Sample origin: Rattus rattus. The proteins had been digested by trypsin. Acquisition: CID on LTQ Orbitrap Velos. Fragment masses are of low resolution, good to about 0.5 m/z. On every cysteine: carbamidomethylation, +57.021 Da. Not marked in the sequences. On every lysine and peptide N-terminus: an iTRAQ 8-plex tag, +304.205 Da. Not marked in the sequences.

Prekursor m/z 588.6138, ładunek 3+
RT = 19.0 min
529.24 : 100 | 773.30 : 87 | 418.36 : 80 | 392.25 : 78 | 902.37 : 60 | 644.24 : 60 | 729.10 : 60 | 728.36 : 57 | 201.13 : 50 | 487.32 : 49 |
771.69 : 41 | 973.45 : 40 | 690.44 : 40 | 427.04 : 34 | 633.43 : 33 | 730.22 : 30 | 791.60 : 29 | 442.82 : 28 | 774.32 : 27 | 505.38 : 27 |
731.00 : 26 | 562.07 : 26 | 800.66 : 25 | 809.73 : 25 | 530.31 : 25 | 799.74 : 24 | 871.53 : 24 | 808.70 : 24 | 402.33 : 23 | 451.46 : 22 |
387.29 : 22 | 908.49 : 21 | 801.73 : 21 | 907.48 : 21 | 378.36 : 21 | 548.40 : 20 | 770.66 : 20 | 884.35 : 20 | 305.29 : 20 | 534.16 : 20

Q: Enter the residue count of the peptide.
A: Length: 13 residues.

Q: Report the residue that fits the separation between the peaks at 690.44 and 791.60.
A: The gap amounts to 101.16; the matching residue is threonine (T) at residue mass 101.05.

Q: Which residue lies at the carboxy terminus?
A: Arginine, R.

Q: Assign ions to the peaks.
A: {"y3": 392.25, "y4": 529.24, "y5": 644.24, "y6": 773.30, "y6 2+": 387.29, "y7": 902.37, "y8": 973.45, "b1": 418.36, "b2": 505.38, "b3": 633.43, "b4": 690.44, "b5": 791.60, "y7-H2O": 884.35, "y7-H2O 2+": 442.82, "y4 isotope": 530.31, "y6 isotope": 774.32}

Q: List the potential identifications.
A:
- LSQGTAEEDHGCR, 99%

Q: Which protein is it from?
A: C-type mannose receptor 2 (Mrc2, Q4TU93, Rattus norvegicus), residues 509 to 521.